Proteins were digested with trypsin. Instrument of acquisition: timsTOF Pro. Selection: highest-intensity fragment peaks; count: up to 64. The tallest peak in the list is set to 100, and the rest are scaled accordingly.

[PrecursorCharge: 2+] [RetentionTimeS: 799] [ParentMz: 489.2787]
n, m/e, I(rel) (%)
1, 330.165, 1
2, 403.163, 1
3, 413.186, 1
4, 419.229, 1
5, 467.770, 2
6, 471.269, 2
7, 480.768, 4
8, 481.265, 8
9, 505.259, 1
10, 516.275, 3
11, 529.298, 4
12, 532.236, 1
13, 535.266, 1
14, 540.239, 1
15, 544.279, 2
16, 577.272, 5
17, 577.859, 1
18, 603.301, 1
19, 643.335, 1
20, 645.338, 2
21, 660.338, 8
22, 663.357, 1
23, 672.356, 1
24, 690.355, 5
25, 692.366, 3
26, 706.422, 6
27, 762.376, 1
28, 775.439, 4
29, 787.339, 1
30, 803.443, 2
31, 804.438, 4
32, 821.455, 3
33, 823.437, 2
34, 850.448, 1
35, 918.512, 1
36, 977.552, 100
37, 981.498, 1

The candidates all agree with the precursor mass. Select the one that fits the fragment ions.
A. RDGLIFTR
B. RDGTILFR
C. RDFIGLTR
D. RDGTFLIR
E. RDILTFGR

Pick D, RDGTFLIR. Series b and y, matched ions: 3 for A, 3 for B, 3 for C, 5 for D and 3 for E.

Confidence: confident
Fragment annotation: precursor 977.552 | y(6) 706.422 | b(5) 577.272 | b(6) 690.355 | precursor-NH3++ 480.768 | y(7) 821.455 | b(7) 803.443